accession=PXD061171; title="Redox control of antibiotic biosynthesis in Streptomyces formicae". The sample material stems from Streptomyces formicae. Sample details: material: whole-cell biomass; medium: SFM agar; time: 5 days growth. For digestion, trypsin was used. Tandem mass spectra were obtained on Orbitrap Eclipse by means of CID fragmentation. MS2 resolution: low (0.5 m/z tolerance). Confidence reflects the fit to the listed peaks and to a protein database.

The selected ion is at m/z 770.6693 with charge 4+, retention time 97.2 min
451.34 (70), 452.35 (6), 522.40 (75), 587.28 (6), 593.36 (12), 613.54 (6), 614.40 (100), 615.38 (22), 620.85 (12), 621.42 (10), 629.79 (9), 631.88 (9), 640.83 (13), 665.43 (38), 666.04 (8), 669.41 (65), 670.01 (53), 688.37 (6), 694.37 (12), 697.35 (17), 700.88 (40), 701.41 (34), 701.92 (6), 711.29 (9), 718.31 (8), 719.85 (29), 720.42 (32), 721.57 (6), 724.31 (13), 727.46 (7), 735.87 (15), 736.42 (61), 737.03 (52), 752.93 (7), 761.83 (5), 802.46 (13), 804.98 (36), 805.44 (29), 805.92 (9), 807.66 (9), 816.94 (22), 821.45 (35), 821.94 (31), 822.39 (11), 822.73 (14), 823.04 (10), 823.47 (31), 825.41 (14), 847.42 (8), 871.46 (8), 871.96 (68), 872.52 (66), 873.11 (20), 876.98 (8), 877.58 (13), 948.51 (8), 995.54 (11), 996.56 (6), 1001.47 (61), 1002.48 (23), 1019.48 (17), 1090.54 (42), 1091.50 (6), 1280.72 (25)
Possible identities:
- (+304.21)-TFAAYGETLAAAGLTPNDGLGGIYK(+304.21) (prob. 0.90)
Calculated mass: 3078.6523 Da
Intensity explained: 35%
Bond coverage: 6 of 24
Protein: Isocitrate dehydrogenase [NADP] (KY5_1371c, A0A291Q3V9)
Protein positions: 278-302
Organism: Streptomyces formicae
Residues the ladder does not order: T1-A12, G13-L14, P16-G22
Identified fragments: {"614.40": "y2", "451.34": "y1", "871.96": "b15++", "669.41": "y10++", "736.42": "b12++", "804.98": "y13++", "821.45": "b14++", "823.47": "y5-H2O", "719.85": "y11++", "615.38": "y2 M+1", "727.46": "y3", "452.35": "y1 M+1"}